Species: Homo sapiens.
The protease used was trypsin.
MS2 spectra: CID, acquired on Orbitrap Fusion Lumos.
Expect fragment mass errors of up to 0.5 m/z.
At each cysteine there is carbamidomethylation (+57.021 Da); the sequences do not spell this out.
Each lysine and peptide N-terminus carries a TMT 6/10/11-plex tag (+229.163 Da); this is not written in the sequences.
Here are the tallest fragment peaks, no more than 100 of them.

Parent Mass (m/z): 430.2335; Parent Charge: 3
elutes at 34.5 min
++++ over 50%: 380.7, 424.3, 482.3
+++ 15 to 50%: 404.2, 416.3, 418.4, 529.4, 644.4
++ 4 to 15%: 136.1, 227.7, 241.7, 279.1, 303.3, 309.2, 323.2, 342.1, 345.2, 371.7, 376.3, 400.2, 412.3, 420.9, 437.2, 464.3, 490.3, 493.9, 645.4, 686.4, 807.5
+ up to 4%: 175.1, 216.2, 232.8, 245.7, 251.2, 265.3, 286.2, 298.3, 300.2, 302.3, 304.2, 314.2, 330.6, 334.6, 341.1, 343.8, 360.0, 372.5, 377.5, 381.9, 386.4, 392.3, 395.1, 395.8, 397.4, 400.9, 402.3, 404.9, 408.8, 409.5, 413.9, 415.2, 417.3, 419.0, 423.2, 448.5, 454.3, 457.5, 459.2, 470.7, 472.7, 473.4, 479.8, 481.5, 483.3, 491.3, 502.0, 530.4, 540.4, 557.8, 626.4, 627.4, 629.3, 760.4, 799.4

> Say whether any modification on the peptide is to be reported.
Negative.

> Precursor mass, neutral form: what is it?
From (m/z − 1.00728) × 3 we get 1287.679 Da.

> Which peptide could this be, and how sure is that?
DHYDLLQR
Confidence: 99%

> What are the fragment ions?
y(1): 175.1
y(2): 303.3
y(3): 416.3
y(4): 529.4
y(5): 644.4
y(6): 807.5
y(6)++: 404.2
y(7)++: 472.7
b(1): 345.2
b(2): 482.3
b(2)++: 241.7
b(4): 760.4
b(4)++: 380.7
b(5)++: 437.2
b(6)++: 493.9
b(7)++: 557.8
a(2): 454.3
parent-H2O+++: 424.3
immonium Y: 136.1
y(3) 13C: 417.3
b(2) 13C: 483.3
y(4) 13C: 530.4